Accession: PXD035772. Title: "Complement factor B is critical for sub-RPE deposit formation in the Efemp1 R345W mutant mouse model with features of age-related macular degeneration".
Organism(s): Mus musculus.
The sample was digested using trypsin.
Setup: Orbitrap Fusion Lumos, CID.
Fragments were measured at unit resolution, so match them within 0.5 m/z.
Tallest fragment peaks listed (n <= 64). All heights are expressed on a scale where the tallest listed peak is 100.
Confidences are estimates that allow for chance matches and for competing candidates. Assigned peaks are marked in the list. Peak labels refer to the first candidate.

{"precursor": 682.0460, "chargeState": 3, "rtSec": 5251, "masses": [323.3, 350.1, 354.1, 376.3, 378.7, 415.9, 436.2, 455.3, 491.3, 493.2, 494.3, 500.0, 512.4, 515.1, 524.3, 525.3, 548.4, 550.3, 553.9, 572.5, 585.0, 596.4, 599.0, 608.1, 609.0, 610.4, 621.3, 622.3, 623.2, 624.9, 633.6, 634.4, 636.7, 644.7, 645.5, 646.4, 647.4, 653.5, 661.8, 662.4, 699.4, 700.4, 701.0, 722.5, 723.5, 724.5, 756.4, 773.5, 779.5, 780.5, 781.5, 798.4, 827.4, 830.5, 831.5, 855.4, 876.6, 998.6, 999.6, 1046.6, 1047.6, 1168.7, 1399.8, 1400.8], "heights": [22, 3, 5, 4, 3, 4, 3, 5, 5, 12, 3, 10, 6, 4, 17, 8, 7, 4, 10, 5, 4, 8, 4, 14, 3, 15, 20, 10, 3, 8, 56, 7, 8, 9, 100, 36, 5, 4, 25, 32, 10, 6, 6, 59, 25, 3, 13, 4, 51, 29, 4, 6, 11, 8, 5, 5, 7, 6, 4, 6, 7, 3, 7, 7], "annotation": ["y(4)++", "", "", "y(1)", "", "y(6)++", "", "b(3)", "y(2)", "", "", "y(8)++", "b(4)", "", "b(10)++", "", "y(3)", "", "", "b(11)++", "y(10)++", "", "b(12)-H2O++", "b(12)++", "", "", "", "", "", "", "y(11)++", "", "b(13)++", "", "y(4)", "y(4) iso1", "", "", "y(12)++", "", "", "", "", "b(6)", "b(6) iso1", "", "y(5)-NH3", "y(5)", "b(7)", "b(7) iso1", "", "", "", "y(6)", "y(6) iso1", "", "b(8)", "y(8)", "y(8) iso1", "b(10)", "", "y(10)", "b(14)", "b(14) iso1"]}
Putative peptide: (tmt)-GPAGPIGPP(ox)GPAGQPGDK(tmt) (confidence 75%); else something else (confidence 25%)
Precursor neutral mass: 2043.116 Da